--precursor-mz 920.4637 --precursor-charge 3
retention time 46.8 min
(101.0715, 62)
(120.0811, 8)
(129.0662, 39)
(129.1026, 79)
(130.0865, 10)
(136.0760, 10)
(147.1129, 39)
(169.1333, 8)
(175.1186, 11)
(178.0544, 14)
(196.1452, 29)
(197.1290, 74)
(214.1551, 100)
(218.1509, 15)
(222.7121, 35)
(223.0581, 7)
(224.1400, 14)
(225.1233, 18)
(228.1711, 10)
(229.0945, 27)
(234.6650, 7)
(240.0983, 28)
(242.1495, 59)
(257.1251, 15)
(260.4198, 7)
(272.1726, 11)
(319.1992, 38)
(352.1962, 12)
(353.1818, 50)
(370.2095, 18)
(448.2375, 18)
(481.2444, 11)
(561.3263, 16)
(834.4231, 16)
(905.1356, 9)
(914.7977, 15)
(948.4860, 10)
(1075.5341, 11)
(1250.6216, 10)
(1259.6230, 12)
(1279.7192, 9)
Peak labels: y1+ +K at 147.1129, y2+ +A at 218.1509, y3+ +T at 319.1992, y4+ +E at 448.2375, y5+ +L at 561.3263, y8+ +NC[Carbamidomethyl]L at 948.4860, b2+ +QI at 242.1495, b3+ +Q at 370.2095, y1-H2O+ at 129.1026, y1-NH3+ at 130.0865, y21-NH3++ at 1250.6216, b2-H2O+ at 224.1400, b2-NH3+ at 225.1233, b3-H2O+ at 352.1962, b3-NH3+ at 353.1818, b4-NH3+ at 481.2444, a1+ at 101.0715, a2+ at 214.1551, int. NN at 229.0945, int. QQ at 257.1251
Match: QIQQLESNNRDLQDKNC[Carbamidomethyl]LLETAK as its M+1 isotope - favoured; else QIQQLESNN[Deamidated]RDLQDKNC[Carbamidomethyl]LLETAK - outside chance
Neutral mass: 2758.369 Da (M+1 peak)

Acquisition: The sample was obtained from Homo sapiens. Sample conditions: material: colon tissue; method: LC-MS/MS, Q Exactive HF. Enzyme used for proteolysis: trypsin. The spectra were recorded with HCD fragmentation.